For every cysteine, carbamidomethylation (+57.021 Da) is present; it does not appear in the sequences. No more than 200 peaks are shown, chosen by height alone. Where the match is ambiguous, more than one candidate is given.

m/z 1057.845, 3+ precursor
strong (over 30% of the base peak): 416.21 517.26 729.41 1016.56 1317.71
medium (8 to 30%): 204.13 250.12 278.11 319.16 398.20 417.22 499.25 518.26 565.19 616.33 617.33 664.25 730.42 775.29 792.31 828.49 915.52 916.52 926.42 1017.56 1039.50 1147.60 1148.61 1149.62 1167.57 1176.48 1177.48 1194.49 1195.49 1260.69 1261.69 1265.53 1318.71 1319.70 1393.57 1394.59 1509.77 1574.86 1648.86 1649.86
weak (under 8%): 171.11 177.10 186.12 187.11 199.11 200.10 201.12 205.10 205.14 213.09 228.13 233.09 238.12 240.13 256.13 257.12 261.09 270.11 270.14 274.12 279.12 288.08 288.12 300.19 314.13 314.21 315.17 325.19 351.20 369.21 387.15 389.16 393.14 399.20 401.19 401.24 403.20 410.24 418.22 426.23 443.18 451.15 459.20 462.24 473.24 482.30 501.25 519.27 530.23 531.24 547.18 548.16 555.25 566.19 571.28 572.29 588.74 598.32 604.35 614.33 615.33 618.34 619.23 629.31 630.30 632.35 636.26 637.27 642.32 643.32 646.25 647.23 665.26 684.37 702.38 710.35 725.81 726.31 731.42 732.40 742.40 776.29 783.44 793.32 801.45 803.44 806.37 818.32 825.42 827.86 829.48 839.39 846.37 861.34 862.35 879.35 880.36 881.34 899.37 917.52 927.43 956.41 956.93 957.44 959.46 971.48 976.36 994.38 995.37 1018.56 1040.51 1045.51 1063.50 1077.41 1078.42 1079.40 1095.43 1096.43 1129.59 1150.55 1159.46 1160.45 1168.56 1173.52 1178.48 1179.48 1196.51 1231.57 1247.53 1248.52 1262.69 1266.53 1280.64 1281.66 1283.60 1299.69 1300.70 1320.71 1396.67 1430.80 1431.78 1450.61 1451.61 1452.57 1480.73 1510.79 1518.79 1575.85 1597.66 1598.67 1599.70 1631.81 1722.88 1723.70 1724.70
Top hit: NYDGDVQSDTVAQGFGSLGLMTSVLVTPDGK
Confidence: 0.99
Alternative assignments: -
Order not shown by the fragments: N1-Y2, G4-D5, G16-S17, G30-K31
Peak annotations: internal VA 171.11 | internal GF-28 177.10 | y(2)-18 186.12 | y(2)-17 187.11 | internal TP 199.11 | internal AQ 200.10 | internal TV 201.12 | y(2) 204.13 | internal GF 205.10 | y(2) 13C 205.14 | internal PD 213.09 | internal VQ 228.13 | internal MT 233.09 | a(2) 250.12 | internal AQG 257.12 | b(2)-17 261.09 | internal PDG 270.11 | b(2) 278.11 | b(2) 13C 279.12 | internal DGD 288.08 | internal SVL 300.19 | internal TPD 314.13 | internal LVT 314.21 | internal VQS 315.17 | y(3) 319.16 | internal DGDV 387.15 | b(3) 393.14 | y(4)-18 398.20 | y(4)-18 13C 399.20 | internal TSVL 401.24 | internal GLMT 403.20 | y(4) 416.21 | y(4) 13C 417.22 | y(4) 13C2 418.22 | internal YDGD 451.15 | y(5)-18 499.25 | y(5) 517.26 | y(5) 13C 518.26 | y(5) 13C2 519.27 | b(5)-18 547.18 | b(5)-17 548.16 | b(5) 565.19 | b(5) 13C 566.19 | y(6)-18 598.32 | y(6) 616.33 | a(6) 636.26 | a(6) 13C 637.27 | b(6)-18 646.25 | b(6)-17 647.23 | b(6) 664.25 | y(7) 729.41 | y(7) 13C 730.42 | y(7) 13C2 731.42 | b(7)-17 775.29 | b(7)-17 13C 776.29 | b(7) 792.31 | b(7) 13C 793.32 | y(8) 828.49 | b(8)-18 861.34 | b(8)-18 13C 862.35 | b(8) 879.35 | b(8) 13C 880.36 | y(9) 915.52 | y(9) 13C 916.52 | y(9) 13C2 917.52 | b(9)-18 976.36 | b(9) 994.38 | y(10) 1016.56 | y(10) 13C 1017.56 | y(10) 13C2 1018.56 | b(10)-18 1077.41 | b(10) 1095.43 | b(10) 13C 1096.43 | y(11)-18 1129.59 | y(11) 1147.60 | b(11)-18 1176.48 | b(11)-18 13C 1177.48 | b(11)-18 13C2 1178.48 | b(11)-18 13C3 1179.48 | b(11) 1194.49 | b(11) 13C 1195.49 | b(12)-18 1247.53 | y(12) 1260.69 | y(12) 13C 1261.69 | y(12) 13C2 1262.69 | b(12) 1265.53 | b(12) 13C 1266.53 | y(13)-18 1299.69 | y(13)-18 13C 1300.70 | y(13) 1317.71 | y(13) 13C 1318.71 | y(13) 13C2 1319.70 | y(13) 13C3 1320.71 | b(13) 1393.57 | y(14) 1430.80 | b(14) 1450.61 | b(14) 13C 1451.61 | y(16) 1574.86 | y(16) 13C 1575.85 | b(15) 1597.66 | b(15) 13C 1598.67 | b(17)-18 1723.70 | b(17)-18 13C 1724.70

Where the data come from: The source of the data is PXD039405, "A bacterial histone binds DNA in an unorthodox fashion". Recorded for this sample: organism: Bdellovibrio bacteriovorus; material: cells; extract: whole cell extract; method: Q Exactive, HCD, 120 min gradient. The peptides come from proteins digested with trypsin. Fragmented by HCD.